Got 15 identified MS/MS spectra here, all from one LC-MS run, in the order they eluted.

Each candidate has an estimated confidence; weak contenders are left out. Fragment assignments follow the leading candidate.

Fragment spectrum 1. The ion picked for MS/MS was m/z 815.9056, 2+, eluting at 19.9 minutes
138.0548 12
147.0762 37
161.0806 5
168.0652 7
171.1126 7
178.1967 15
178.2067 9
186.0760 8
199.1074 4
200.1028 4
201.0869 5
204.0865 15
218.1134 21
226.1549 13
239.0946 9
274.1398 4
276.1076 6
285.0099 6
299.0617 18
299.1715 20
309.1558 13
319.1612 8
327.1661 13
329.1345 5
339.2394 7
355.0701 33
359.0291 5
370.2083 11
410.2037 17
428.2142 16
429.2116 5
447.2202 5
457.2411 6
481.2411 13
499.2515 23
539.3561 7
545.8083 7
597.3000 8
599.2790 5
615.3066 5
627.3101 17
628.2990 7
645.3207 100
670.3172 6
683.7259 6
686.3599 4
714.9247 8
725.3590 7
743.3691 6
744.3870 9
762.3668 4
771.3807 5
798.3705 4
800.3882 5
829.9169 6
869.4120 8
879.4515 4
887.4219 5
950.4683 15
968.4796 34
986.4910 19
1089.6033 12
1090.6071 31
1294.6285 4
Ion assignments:
mz,ion
147.0762,y1+
218.1134,y2+
319.1612,y3+
447.2202,y4+
645.3207,y6+
744.3870,y7+
171.1126,b2+
299.1715,b3+
370.2083,b4+
457.2411,b5+
615.3066,b7+
743.3691,b8+
800.3882,b9+
887.4219,b10+
986.4910,b11+
200.1028,y2-H2O+
201.0869,y2-NH3+
429.2116,y4-H2O+
627.3101,y6-H2O+
628.2990,y6-NH3+
597.3000,b7-H2O+
725.3590,b8-H2O+
869.4120,b10-H2O+
968.4796,b11-H2O+
1294.6285,b14-H2O+
199.1074,int. PT
309.1558,int. PTQ-H2O
327.1661,int. PTQ
428.2142,int. PTQT
499.2515,int. PTQTA
Candidate: GIQASGTQGSVPTQTAQ
Match confidence: 99%

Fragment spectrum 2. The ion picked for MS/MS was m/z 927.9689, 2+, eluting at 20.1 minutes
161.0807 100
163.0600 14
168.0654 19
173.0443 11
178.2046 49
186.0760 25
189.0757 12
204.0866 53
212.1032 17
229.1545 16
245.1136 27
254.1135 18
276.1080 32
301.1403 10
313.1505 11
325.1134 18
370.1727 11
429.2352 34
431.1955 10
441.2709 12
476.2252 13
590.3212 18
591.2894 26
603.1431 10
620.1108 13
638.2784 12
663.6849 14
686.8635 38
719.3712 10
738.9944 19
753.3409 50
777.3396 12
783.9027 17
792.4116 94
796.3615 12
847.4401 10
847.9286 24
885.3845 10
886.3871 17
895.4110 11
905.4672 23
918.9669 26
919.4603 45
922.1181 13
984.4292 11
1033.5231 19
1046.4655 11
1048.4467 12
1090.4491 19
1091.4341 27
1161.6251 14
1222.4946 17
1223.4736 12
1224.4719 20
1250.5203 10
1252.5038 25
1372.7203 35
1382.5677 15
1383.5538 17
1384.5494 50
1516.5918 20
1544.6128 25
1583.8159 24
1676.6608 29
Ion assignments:
mz,ion
590.3212,y5+
719.3712,y6+
905.4672,y8+
1033.5231,y9+
1161.6251,y10+
1372.7203,y12+
686.8635,y12++
1583.8159,y14+
792.4116,y14++
783.9027,y14-NH3++
847.4401,y15-H2O++
847.9286,y15-NH3++
254.1135,b2-H2O+
918.9669,p-H2O++
919.4603,p-NH3++
429.2352,int. SVEL
Candidate: [Acetyl]-TQPNPNKQSVELNRTS
Match confidence: 90%

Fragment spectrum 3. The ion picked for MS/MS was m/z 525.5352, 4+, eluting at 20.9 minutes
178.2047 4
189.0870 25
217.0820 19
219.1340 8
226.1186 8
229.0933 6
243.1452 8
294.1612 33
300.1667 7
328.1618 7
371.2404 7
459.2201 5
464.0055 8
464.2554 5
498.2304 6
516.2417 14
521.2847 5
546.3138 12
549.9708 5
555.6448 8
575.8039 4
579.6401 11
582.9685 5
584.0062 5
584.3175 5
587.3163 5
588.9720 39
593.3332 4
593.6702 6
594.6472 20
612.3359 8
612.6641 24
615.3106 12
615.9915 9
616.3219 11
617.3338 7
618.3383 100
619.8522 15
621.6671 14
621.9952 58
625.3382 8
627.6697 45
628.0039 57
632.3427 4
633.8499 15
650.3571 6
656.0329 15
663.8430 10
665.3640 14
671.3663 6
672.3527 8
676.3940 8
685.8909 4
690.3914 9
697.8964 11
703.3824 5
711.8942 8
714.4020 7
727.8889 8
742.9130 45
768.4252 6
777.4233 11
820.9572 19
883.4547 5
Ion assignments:
mz,ion
219.1340,y2+
685.8909,y14++
714.4020,y15++
742.9130,y16++
820.9572,y18++
671.3663,y21+++
217.0820,b2+
459.2201,b4+
516.2417,b5+
615.3106,b6+
663.8430,b14++
727.8889,b15++
777.4233,b16++
594.6472,b19+++
627.6697,b20+++
665.3640,b21+++
498.2304,b5-H2O+
768.4252,b16-H2O++
189.0870,a2+
587.3163,a6+
521.2847,p-NH3++++
229.0933,int. GGN
300.1667,int. NKG
328.1618,int. VGGN
628.0039,b20+++ isotope
Candidate: SENKGVGGSGPRVTKVGGNVIS
Match confidence: 99%

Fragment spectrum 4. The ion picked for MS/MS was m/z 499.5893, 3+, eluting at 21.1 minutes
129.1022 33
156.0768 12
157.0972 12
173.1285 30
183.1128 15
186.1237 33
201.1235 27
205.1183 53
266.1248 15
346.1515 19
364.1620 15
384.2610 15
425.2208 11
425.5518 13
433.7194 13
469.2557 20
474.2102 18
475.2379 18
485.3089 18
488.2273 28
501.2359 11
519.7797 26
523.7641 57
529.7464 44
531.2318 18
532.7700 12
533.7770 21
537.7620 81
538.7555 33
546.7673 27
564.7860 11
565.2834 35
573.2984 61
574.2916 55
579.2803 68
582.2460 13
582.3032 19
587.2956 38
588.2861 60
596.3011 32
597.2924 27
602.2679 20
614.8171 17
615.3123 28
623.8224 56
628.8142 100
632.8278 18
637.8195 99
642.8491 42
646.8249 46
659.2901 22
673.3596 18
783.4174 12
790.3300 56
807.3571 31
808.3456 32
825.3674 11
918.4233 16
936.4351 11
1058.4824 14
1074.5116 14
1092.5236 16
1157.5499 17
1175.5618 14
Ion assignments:
mz,ion
205.1183,y2+
364.1620,b3+
808.3456,b8+
936.4351,b9+
1092.5236,b11+
546.7673,b11++
596.3011,b12++
646.8249,b13++
346.1515,b3-H2O+
474.2102,b4-H2O+
531.2318,b5-H2O+
602.2679,b6-H2O+
659.2901,b7-H2O+
790.3300,b8-H2O+
918.4233,b9-H2O+
488.2273,b10-H2O++
1074.5116,b11-H2O+
537.7620,b11-H2O++
587.2956,b12-H2O++
637.8195,b13-H2O++
384.2610,int. KGVV
Candidate: EPHQGAGMKGVVTVS
Match confidence: 90%

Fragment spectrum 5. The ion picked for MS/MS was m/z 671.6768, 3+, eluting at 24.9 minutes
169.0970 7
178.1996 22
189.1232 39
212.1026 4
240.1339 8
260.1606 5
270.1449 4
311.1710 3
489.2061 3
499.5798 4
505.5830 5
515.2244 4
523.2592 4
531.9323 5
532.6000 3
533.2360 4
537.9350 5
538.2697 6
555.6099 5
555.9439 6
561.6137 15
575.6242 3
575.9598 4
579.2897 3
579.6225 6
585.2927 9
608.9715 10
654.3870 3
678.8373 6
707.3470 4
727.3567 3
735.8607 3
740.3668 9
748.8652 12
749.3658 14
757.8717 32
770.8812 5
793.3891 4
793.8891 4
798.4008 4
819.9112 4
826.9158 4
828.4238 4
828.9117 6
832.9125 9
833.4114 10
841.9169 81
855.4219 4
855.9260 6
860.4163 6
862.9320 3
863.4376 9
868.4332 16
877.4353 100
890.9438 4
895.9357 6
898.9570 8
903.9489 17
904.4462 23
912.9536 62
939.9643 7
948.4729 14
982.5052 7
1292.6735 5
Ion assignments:
mz,ion
189.1232,y2+
260.1606,y3+
740.3668,b7+
982.5052,b9+
678.8373,b12++
707.3470,b13++
757.8717,b14++
841.9169,b16++
877.4353,b17++
912.9536,b18++
948.4729,b19++
898.9570,y18-H2O++
748.8652,b14-H2O++
832.9125,b16-H2O++
868.4332,b17-H2O++
903.9489,b18-H2O++
904.4462,b18-NH3++
939.9643,b19-NH3++
169.0970,int. PA
212.1026,int. NP
240.1339,int. PAA
270.1449,int. TPA
311.1710,int. PAAA
489.2061,int. NPNY
533.2360,int. PNYGT
749.3658,b14-H2O++ isotope
833.4114,b16-H2O++ isotope
Candidate: TPGDRNVKNPNYGTPAAAAV
Match confidence: 90%

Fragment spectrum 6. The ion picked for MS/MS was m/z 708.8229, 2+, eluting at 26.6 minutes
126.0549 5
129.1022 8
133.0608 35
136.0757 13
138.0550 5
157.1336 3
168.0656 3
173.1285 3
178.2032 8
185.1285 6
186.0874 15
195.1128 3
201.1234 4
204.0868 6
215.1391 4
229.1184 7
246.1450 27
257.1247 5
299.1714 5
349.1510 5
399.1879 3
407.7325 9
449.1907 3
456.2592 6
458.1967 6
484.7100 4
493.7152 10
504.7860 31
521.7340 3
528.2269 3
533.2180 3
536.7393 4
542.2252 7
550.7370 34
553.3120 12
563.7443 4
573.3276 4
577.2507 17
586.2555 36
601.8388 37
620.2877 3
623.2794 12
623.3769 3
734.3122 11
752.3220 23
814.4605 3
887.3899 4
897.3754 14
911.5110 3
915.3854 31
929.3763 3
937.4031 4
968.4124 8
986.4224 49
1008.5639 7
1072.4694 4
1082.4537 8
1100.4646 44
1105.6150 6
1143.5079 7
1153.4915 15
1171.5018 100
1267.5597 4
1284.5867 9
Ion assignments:
mz,ion
133.0608,y1+
246.1450,y2+
623.2794,b5+
752.3220,b6+
915.3854,b7+
458.1967,b7++
986.4224,b8+
493.7152,b8++
1100.4646,b9+
550.7370,b9++
1171.5018,b10+
586.2555,b10++
1284.5867,b11+
229.1184,y2-NH3+
299.1714,y3-H2O+
521.7340,y9-H2O++
734.3122,b6-H2O+
897.3754,b7-H2O+
449.1907,b7-H2O++
968.4124,b8-H2O+
484.7100,b8-H2O++
1082.4537,b9-H2O+
542.2252,b9-NH3++
1153.4915,b10-H2O+
577.2507,b10-H2O++
1267.5597,b11-NH3+
215.1391,a2+
887.3899,a7+
1072.4694,a9+
1143.5079,a10+
157.1336,int. AL-CO
185.1285,int. AL
186.0874,int. AN
257.1247,int. ANA
349.1510,int. YAN
136.0757,imm(Y)
Candidate: EINHEEYANALN
Match confidence: 99%

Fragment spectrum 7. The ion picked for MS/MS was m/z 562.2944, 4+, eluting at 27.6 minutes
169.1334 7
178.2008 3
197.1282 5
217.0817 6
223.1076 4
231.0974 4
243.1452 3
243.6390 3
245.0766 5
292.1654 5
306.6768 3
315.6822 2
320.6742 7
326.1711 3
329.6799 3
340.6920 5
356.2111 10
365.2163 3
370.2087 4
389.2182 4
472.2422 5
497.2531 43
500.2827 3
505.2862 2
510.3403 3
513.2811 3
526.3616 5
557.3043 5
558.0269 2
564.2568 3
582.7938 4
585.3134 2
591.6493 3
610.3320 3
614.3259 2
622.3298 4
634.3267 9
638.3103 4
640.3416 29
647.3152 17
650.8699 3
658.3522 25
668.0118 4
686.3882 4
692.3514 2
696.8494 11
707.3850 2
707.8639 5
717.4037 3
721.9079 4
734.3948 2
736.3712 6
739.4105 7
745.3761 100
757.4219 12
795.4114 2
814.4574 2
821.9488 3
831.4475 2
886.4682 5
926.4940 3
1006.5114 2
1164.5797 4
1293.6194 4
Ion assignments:
mz,ion
223.1076,y2+
564.2568,y5+
692.3514,y6+
1006.5114,y9+
1164.5797,y11+
582.7938,y11++
1293.6194,y12+
647.3152,y12++
696.8494,y13++
745.3761,y14++
497.2531,y14+++
500.2827,b6+
557.3043,b7+
658.3522,b8+
329.6799,b8++
757.4219,b9+
638.3103,y12-H2O++
736.3712,y14-H2O++
640.3416,b8-H2O+
320.6742,b8-H2O++
739.4105,b9-H2O+
370.2087,b9-H2O++
169.1334,int. VP-CO
197.1282,int. VP
326.1711,int. PVE
Candidate: AGKTAAGTVPVEGTGEKKHGFFG
Match confidence: 99%

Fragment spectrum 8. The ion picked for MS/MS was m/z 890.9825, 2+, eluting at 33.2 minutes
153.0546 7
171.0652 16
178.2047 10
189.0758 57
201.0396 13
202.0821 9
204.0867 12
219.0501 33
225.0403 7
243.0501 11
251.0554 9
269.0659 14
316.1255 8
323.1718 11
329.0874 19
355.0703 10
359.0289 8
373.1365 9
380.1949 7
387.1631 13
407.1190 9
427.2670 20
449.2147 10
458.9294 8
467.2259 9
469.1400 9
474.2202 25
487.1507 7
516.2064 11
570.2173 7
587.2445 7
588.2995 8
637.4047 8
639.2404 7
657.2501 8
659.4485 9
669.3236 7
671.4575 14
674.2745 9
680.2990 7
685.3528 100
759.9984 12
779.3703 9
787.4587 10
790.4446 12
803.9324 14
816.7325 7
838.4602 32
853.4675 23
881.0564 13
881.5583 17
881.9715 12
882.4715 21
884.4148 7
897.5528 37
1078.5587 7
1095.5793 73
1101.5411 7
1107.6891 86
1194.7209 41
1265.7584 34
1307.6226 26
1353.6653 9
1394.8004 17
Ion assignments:
mz,ion
671.4575,y6+
897.5528,y8+
1107.6891,y10+
1194.7209,y11+
1265.7584,y12+
1394.8004,y13+
790.4446,y15++
202.0821,b2+
316.1255,b3+
387.1631,b4+
516.2064,b5+
587.2445,b6+
674.2745,b7+
884.4148,b9+
803.9324,b15++
853.4675,b16++
838.4602,y16-H2O++
570.2173,b6-NH3+
657.2501,b7-NH3+
881.9715,p-H2O++
882.4715,p-NH3++
Candidate: SNNAEASPLPEKRVLVG
Match confidence: 99%

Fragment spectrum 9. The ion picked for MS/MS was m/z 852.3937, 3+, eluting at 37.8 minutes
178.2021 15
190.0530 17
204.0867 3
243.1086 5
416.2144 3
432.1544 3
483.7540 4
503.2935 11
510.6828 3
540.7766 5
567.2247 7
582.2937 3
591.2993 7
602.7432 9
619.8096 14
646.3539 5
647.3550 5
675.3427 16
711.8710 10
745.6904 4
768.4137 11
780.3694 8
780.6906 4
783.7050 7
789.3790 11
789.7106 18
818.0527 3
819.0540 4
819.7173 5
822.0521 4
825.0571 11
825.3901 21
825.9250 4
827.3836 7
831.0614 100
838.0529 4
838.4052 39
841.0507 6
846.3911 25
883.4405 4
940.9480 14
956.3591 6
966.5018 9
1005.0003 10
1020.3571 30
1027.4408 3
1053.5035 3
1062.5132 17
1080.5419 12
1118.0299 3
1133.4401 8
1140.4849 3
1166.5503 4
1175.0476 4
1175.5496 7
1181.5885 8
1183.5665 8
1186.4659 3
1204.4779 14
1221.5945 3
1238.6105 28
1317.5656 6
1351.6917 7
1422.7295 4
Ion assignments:
mz,ion
503.2935,y5+
675.3427,y7+
838.4052,y8+
966.5018,y9+
483.7540,y9++
1080.5419,y10+
540.7766,y10++
1181.5885,y11+
591.2993,y11++
1238.6105,y12+
619.8096,y12++
1351.6917,y13+
1422.7295,y14+
711.8710,y14++
768.4137,y15++
825.9250,y16++
883.4405,y17++
940.9480,y18++
1005.0003,y19++
1062.5132,y20++
1183.5665,y22++
789.3790,y22+++
190.0530,b1+
432.1544,b3+
1020.3571,b8+
510.6828,b8++
1133.4401,b9+
567.2247,b9++
1204.4779,b10+
602.7432,b10++
1317.5656,b11+
582.2937,y11-H2O++
1221.5945,y12-NH3+
1053.5035,y20-H2O++
1118.0299,y21-NH3++
956.3591,b8-CH4SO+
1140.4849,b10-CH4SO+
1186.4659,b10-H2O+
831.0614,p-CH4SO+++
846.3911,p-H2O+++
243.1086,int. NQ
789.7106,y22+++ isotope
Candidate: [Acetyl]-M[Oxidation]NQDKDDDIALGTNKYGDRSALG
Match confidence: 99%

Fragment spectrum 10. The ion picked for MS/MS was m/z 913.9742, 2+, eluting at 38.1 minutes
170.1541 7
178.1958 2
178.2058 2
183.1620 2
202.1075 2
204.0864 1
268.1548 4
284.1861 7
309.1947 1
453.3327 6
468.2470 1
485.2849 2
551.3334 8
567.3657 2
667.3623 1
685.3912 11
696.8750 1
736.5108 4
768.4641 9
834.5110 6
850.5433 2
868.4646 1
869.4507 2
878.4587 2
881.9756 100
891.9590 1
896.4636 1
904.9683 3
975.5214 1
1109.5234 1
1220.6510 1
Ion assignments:
mz,ion
1109.5234,y11+
975.5214,b9+
667.3623,b12++
869.4507,b16++
881.9756,p-CH4SO++
904.9683,p-H2O++
Candidate: SVRVYLGAETTRSM[Oxidation]GLA
Match confidence: 90%

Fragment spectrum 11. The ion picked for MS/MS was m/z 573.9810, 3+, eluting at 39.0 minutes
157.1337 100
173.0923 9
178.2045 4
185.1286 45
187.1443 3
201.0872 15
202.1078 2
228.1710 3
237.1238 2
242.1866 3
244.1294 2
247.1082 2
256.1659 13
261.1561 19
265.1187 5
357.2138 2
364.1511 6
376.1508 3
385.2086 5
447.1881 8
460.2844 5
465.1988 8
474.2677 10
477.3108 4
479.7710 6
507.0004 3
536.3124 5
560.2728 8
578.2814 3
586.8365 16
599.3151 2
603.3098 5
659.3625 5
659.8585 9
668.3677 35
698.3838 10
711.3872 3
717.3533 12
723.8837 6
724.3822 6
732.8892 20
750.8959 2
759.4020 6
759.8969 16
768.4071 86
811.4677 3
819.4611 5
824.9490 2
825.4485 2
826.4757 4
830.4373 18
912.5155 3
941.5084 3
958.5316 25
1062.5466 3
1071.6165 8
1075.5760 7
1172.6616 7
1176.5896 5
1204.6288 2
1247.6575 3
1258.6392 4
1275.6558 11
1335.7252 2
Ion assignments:
mz,ion
261.1561,y2+
474.2677,y5+
603.3098,y6+
717.3533,y7+
830.4373,y8+
958.5316,y9+
479.7710,y9++
1071.6165,y10+
536.3124,y10++
1172.6616,y11+
586.8365,y11++
1335.7252,y12+
668.3677,y12++
732.8892,y13++
768.4071,y14++
824.9490,y15++
185.1286,b2+
256.1659,b3+
385.2086,b4+
244.1294,y2-NH3+
941.5084,y9-NH3+
659.3625,y12-H2O++
659.8585,y12-NH3++
723.8837,y13-H2O++
724.3822,y13-NH3++
759.4020,y14-H2O++
759.8969,y14-NH3++
157.1337,a2+
228.1710,a3+
357.2138,a4+
173.0923,int. AE-CO
201.0872,int. AE
237.1238,int. YT-CO
242.1866,int. IK
247.1082,int. YT-H2O
265.1187,int. YT
364.1511,int. AEY
465.1988,int. AEYT
825.4485,y15++ isotope
Candidate: AIAEYTIKINEGGVKN
Match confidence: 99%

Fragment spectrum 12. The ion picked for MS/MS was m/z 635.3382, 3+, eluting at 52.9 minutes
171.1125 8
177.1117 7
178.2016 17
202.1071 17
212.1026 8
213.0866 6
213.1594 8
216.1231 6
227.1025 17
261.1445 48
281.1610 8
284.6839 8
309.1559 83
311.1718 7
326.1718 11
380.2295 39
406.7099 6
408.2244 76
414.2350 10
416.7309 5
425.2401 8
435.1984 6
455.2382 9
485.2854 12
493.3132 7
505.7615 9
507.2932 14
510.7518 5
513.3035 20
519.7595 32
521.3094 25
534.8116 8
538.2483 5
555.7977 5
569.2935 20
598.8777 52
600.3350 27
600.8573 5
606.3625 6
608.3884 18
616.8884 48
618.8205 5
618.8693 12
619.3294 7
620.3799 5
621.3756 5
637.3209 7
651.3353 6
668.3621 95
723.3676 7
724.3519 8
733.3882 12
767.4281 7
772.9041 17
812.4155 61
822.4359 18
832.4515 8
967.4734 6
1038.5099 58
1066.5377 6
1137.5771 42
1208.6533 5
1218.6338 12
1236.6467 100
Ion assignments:
mz,ion
261.1445,y2+
668.3621,y6+
767.4281,y7+
171.1125,b2+
414.2350,b4+
513.3035,b5+
600.3350,b6+
812.4155,b8+
406.7099,b8++
455.2382,b9++
1038.5099,b10+
519.7595,b10++
1137.5771,b11+
569.2935,b11++
1236.6467,b12+
772.9041,b15++
822.4359,b16++
651.3353,y6-NH3+
510.7518,b10-H2O++
1218.6338,b12-H2O+
1208.6533,a12+
212.1026,int. PN
213.0866,int. PD
213.1594,int. VL
227.1025,int. PE
309.1559,int. PPN
311.1718,int. PNV
326.1718,int. PEV
408.2244,int. VPPN
425.2401,int. PEVV
521.3094,int. PPNVL
538.2483,int. PDPEV
637.3209,int. PDPEVV
Candidate: VADKVSPDPEVVPPNVLE
Match confidence: 99%

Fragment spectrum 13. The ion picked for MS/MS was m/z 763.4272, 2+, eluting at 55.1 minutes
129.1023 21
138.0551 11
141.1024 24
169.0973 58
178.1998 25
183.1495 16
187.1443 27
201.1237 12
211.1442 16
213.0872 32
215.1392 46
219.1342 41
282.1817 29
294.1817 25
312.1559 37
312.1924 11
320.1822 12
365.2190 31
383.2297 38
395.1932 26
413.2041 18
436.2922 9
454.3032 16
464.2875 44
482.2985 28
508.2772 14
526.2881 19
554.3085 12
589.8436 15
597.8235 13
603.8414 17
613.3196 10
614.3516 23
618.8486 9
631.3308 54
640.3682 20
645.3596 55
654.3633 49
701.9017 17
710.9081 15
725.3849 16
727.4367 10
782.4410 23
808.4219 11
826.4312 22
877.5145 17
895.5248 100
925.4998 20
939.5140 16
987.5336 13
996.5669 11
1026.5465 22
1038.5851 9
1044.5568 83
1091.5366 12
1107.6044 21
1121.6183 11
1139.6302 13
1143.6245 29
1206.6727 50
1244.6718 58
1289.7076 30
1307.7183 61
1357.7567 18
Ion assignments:
mz,ion
219.1342,y2+
320.1822,y3+
631.3308,y6+
987.5336,y9+
1044.5568,y10+
1143.6245,y11+
1244.6718,y12+
1357.7567,y13+
169.0973,b2+
282.1817,b3+
383.2297,b4+
482.2985,b5+
782.4410,b8+
895.5248,b9+
1107.6044,b11+
554.3085,b11++
1206.6727,b12+
603.8414,b12++
1307.7183,b13+
654.3633,b13++
710.9081,b14++
201.1237,y2-H2O+
613.3196,y6-H2O+
1026.5465,y10-H2O+
365.2190,b4-H2O+
464.2875,b5-H2O+
877.5145,b9-H2O+
1289.7076,b13-H2O+
645.3596,b13-H2O++
701.9017,b14-H2O++
141.1024,a2+
454.3032,a5+
183.1495,int. PI-CO
187.1443,int. IT-CO
211.1442,int. PI
213.0872,int. PD
215.1392,int. IT
294.1817,int. PIT-H2O
312.1559,int. PDV
312.1924,int. PIT
413.2041,int. PDVT
526.2881,int. PDVTL
Candidate: APITVGDKIPDVTLS
Match confidence: 99%

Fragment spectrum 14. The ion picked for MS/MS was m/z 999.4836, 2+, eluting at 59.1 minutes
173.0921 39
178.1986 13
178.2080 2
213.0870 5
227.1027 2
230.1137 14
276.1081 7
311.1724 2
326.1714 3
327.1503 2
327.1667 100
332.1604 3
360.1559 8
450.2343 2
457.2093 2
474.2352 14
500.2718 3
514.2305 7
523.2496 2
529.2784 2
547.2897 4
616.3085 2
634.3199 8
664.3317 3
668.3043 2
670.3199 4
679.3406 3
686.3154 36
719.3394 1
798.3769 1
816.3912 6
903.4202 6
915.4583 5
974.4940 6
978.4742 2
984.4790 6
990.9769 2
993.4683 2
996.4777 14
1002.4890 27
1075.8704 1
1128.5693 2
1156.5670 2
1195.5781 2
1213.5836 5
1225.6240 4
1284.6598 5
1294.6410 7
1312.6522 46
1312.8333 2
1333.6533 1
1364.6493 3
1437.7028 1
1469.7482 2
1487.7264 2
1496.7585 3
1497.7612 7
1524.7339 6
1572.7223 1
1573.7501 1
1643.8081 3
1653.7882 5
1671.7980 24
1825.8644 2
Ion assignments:
mz,ion
173.0921,y2+
230.1137,y3+
327.1667,y4+
474.2352,y5+
686.3154,y7+
996.4777,y11+
1364.6493,y15+
634.3199,b7+
903.4202,b10+
1002.4890,b11+
1156.5670,b13+
1213.5836,b14+
1312.6522,b15+
1524.7339,b17+
1671.7980,b18+
1825.8644,b20+
668.3043,y7-H2O+
978.4742,y11-H2O+
616.3085,b7-H2O+
984.4790,b11-H2O+
1195.5781,b14-H2O+
1294.6410,b15-H2O+
1653.7882,b18-H2O+
974.4940,a11+
1128.5693,a13+
1284.6598,a15+
1643.8081,a18+
990.9769,p-NH3++
213.0870,int. PD
311.1724,int. VPGG
360.1559,int. PDF
450.2343,int. PGPPT
457.2093,int. PDFP
514.2305,int. PDFPG
523.2496,int. PGDVPG
547.2897,int. PPGPPT
Candidate: SPPGPPTPGDVPGGVPDFPGPG
Match confidence: 90%

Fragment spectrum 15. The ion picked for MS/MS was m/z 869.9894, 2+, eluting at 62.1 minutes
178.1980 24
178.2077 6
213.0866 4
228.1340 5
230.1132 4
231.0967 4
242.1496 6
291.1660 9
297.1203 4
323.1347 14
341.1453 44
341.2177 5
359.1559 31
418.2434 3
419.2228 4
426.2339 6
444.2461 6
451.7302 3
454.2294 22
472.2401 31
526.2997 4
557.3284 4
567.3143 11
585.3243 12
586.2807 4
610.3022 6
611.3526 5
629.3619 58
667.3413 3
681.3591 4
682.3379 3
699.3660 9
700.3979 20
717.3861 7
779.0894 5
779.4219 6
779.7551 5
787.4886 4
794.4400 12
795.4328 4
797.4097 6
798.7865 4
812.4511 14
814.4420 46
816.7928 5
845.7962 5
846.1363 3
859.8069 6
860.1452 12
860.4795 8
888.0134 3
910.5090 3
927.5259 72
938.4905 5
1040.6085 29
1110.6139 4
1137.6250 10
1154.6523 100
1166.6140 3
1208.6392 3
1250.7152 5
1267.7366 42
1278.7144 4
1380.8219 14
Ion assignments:
mz,ion
291.1660,y3+
419.2228,y4+
629.3619,y6+
700.3979,y7+
814.4420,y8+
927.5259,y9+
1040.6085,y10+
1154.6523,y11+
1267.7366,y12+
1380.8219,y13+
231.0967,b2+
359.1559,b3+
472.2401,b4+
585.3243,b5+
699.3660,b6+
812.4511,b7+
1110.6139,b10+
611.3526,y6-H2O+
797.4097,y8-NH3+
1137.6250,y11-NH3+
1250.7152,y12-NH3+
213.0866,b2-H2O+
341.1453,b3-H2O+
454.2294,b4-H2O+
567.3143,b5-H2O+
681.3591,b6-H2O+
682.3379,b6-NH3+
794.4400,b7-H2O+
444.2461,a4+
557.3284,a5+
228.1340,int. IN
230.1132,int. TQ
242.1496,int. QL
341.2177,int. LIN
Candidate: ETQLINIINAPLQGSK
Match confidence: 99%

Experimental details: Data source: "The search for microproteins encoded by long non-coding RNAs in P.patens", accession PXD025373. Source species: Physcomitrium patens. Peptidomic mass spectrometry of the moss Physcomitrella patens was used to validate translation of small open reading frames predicted in long non-coding RNAs. Endogenous peptide extraction as described previously; LC-MS/MS on a Q Exactive HF. Sample details: material: gametophore; extract: endogenous peptides. These peptides were analyzed without prior protease digestion. MS/MS on Q Exactive HF, fragmentation by HCD.